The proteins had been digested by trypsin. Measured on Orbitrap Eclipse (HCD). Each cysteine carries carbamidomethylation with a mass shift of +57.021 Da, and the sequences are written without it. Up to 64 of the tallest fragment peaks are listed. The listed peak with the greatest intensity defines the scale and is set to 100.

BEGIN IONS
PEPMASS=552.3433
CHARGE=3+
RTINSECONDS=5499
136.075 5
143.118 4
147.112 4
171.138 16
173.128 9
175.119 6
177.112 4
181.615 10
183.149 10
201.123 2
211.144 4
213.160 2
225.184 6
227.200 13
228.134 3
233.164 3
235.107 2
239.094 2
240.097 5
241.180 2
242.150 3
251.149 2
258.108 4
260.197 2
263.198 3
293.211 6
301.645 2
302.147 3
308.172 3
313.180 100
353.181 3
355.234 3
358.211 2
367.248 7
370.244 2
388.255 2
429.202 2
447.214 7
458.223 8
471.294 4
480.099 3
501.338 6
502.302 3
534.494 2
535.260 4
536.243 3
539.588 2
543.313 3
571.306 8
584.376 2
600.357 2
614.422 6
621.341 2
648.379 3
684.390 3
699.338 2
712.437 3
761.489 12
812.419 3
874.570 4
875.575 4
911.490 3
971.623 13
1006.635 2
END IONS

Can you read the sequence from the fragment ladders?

Precursor m/z 552.3433 at 3+ works out to 1654.008 Da neutral mass.

The y ladder begins at 19.018 (water plus a proton) and is read from the C-terminus:
y1 147.112: +128.094 = K
y2 260.197: +113.085 = L/I
y3 388.255: +128.058 = Q
y4 501.338: +113.083 = L/I
y5 614.422: +113.084 = L/I
y6 761.489: +147.067 = F
y7 874.570: +113.081 = L/I
y8 971.623: +97.053 = P
MH+ minus the last y ion: 683.39 = residues not identified by this step

From a start of one proton (1.007), the b ions read from the N-terminal end:
b2 201.123: +200.116 = possibly L/I + S, or T + V
b4 458.223: +257.100 = possibly A + W, or C(+57.02) + P, or E + Q
b5 571.306: +113.083 = L/I
b6 684.390: +113.084 = L/I

Putting the steps together: (200.116 Da)(257.100 Da)LLPLFLLQLK. This is not a full sequence. Mass does not tell L from I, so L stands for either.

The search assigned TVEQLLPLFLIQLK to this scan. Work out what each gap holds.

200.116: TV, 200.116 by calculation
257.100: EQ, 257.101 by calculation
The peptide's calculated mass is 1654.007 Da.

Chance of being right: 0.99
Peak assignments: 971.62 [y8]; 761.49 [y6]; 173.13 [a2]; 571.31 [b5]; 458.22 [b4]; 501.34 [y4]; 614.42 [y5]; 875.58 [y7 isotope]; 471.29 [internal LPLF]; 874.57 [y7]; 147.11 [y1]; 502.30 [internal FLIQ]; 355.23 [internal QLL]; 712.44 [internal PLFLIQ]; 684.39 [b6]; 543.31 [a5]; 584.38 [internal PLFLI]; 201.12 [b2]; 260.20 [y2]; 388.26 [y3]; 358.21 [internal PLF]; 370.24 [y3-18]